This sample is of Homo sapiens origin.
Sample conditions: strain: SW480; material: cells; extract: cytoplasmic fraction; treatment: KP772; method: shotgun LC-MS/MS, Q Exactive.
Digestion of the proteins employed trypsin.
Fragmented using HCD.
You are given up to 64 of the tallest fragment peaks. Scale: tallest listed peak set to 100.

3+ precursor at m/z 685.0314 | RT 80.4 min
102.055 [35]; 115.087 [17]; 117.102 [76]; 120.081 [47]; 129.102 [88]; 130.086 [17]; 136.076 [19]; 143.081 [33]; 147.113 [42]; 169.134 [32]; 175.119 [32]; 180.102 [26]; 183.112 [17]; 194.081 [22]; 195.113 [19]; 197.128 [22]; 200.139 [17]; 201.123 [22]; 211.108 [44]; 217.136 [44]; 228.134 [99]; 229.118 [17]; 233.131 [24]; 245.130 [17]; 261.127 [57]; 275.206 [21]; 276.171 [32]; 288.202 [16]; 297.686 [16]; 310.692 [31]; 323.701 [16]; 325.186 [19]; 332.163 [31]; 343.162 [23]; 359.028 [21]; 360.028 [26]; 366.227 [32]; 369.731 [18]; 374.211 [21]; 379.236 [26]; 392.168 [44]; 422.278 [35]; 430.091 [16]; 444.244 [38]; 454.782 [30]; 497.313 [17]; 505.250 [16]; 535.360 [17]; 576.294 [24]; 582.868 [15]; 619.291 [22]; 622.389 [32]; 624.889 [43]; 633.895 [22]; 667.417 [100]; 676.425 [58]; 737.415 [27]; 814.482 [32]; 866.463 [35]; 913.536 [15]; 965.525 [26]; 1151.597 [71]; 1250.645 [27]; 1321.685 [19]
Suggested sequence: VQMIM(+15.99)LAVGEVEDSIFKK (confidence 65%) or VQM(+15.99)IMLAVGEVEDSIFKK (confidence 35%)
The peaks do not settle the modification site.
Source protein: 5'-3' exoribonuclease 2 (XRN2, Q9H0D6)
Precursor neutral mass: 2052.072 Da
Assignments, taking the likeliest candidate:
mz,ion
102.055,immonium E
120.081,immonium F
129.102,y1-H2O
130.086,y1-NH3
147.113,y1
200.139,a2
211.108,b2-NH3
228.134,b2
275.206,y2
332.163,int. M(+15.99)LA
374.211,int. IM(+15.99)L
392.168,int. MIM(+15.99)
422.278,y3
505.250,int. MIM(+15.99)L
535.360,y4
576.294,y10++
619.291,b5
622.389,y5
737.415,y6
866.463,y7
965.525,y8
1151.597,y10
1250.645,y11
1321.685,y12